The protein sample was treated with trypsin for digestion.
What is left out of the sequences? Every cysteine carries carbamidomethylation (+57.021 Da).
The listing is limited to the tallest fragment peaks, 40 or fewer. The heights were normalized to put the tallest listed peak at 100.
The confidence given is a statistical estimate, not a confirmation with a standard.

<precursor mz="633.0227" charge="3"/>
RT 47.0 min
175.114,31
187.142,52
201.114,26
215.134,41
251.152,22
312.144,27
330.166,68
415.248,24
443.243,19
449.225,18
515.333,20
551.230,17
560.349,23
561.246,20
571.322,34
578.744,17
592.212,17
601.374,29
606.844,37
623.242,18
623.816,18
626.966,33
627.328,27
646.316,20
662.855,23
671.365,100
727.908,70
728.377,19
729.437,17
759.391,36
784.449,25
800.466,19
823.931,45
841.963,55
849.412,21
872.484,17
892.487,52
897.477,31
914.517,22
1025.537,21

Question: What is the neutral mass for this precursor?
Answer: Using (m/z − 1.00728) × 3, the mass is 1896.046 Da.

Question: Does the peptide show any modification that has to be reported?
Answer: No reportable modification.

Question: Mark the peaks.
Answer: [(601.374, "y6"), (729.437, "y7 +Q"), (914.517, "y9 +NA"), (571.322, "y11^2+ +NL"), (606.844, "y12^2+ +A"), (671.365, "y13^2+ +E"), (727.908, "y14^2+ +I"), (784.449, "y15^2+ +L"), (841.963, "y16^2+ +D"), (892.487, "y17^2+ +T"), (330.166, "b3 +LTD"), (662.855, "y13-17^2+"), (187.142, "a2")]

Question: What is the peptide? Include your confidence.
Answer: {"LTDLIEANLNAQGAAVKR": "confident, 99%"}

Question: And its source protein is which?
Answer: Phosphorylase family protein (TGME49_310640, A0A125YRW4), residues 169 to 186.